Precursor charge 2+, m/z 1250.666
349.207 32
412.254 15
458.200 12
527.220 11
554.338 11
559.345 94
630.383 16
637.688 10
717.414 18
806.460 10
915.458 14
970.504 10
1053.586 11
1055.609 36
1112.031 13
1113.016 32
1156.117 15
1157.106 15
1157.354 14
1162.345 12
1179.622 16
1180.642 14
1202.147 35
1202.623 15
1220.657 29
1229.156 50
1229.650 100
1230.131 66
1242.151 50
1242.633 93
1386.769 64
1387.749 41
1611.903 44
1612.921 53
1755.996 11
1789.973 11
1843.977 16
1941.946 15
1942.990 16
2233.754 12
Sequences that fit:
- (+43.01)-TGQAGSLSGSPKPFSPQLSAPITTK, probable, 90%
Modifications: carbamylation on the N-terminus; Formula: C109H178N30O37; From protein: MYND-type zinc finger-containing chromatin reader ZMYND8 (ZMYND8, Q9ULU4); Residues: 481-505; Residues the ladder does not order: T1-G5, S6-S10, P11-K12, P13-S15, P16-L18, P21-I22, T23-K25
Labelled peaks: 349.207 [y_3] | 458.200 [b_5] | 527.220 [b_6-H2O] | 559.345 [y_5] | 630.383 [y_6] | 717.414 [y_7] | 806.460 [y_15²⁺] | 1055.609 [y_10] | 1242.151 [prec-NH3²⁺] | 1386.769 [y_13] | 1611.903 [y_15]

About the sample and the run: In terms of species, the sample is from Homo sapiens. The sample: strain: U2OS; treatment: hydroxyurea; time: 2 h; extract: His10-SUMO-2 conjugate purification (denaturing). Protease for the digest: trypsin. Fragmentation | HCD.